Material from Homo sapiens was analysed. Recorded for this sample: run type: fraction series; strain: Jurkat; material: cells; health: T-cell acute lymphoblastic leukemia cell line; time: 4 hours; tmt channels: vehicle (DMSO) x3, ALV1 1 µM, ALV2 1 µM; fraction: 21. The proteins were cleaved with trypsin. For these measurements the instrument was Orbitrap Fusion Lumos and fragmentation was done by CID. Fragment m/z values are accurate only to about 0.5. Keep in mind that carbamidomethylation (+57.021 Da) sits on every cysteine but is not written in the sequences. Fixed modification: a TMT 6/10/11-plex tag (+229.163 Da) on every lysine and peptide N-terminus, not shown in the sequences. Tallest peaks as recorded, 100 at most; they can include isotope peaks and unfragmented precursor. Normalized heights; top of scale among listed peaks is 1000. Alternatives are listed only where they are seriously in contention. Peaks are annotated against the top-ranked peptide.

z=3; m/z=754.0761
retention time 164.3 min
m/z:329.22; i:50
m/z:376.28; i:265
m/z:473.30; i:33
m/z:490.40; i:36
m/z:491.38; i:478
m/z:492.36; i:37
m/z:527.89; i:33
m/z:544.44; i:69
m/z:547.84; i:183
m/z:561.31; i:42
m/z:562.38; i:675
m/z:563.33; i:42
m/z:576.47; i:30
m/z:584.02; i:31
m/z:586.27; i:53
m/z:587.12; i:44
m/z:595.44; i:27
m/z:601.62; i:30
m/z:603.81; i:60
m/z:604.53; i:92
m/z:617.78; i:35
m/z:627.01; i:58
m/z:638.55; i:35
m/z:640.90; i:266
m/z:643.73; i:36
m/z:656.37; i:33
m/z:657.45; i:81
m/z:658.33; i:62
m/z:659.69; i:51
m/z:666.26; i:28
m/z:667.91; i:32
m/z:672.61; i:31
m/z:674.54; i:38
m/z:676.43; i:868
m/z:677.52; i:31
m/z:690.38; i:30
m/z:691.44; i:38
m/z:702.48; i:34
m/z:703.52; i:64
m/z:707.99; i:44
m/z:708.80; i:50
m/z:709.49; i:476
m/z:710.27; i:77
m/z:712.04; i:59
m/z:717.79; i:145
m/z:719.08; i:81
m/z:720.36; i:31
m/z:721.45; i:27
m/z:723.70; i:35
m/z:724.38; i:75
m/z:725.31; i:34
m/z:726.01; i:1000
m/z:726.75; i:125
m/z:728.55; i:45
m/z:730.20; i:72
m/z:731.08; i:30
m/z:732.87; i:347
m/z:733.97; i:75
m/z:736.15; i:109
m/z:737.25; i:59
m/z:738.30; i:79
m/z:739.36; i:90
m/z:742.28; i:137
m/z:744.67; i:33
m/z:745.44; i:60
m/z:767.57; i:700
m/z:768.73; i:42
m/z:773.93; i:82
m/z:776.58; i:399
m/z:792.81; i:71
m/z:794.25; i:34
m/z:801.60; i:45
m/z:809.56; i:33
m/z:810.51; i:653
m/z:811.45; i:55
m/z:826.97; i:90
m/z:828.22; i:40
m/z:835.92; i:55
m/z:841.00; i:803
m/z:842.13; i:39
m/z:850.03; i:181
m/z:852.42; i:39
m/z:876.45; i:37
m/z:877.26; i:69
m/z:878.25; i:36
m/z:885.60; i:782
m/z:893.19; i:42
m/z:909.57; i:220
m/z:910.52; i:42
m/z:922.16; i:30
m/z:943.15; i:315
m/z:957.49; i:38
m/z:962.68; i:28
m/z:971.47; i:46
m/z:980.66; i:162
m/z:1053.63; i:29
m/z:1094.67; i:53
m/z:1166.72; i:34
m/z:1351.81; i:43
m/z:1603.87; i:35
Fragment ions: 376.28: y1 | 491.38: y2 | 562.38: y3 | 709.49: y4 | 810.51: y5 | 909.57: y6 | 980.66: y7 | 1166.72: y8 | 584.02: y8(2+) | 595.44: b3 | 739.36: b5 | 1094.67: b8 | 547.84: b8(2+) | 640.90: b9(2+) | 1351.81: b10 | 676.43: b10(2+) | 726.01: b11(2+) | 776.58: b12(2+) | 850.03: b13(2+) | 885.60: b14(2+) | 943.15: b15(2+) | 473.30: y2-H2O | 544.44: y3-H2O | 691.44: y4-H2O | 962.68: y7-H2O | 767.57: b12-H2O(2+) | 841.00: b13-H2O(2+) | 492.36: y2 13C | 563.33: y3 13C | 811.45: y5 13C | 910.52: y6 13C
Rank 1: HIDGSLNQWAVTFADK
Conf.: very high, 99%
Not ruled out: none in contention
Molecular formula: C97[13C]8H160N24[15N]2O29 | Intensity explained: 70% | Bonds covered: 10 of 15 | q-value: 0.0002 | Protein match: DmX-like protein 2 (DMXL2, Q8TDJ6) | Location: 616-631 | Taxon: Homo sapiens | Neutral mass: 2259.206 Da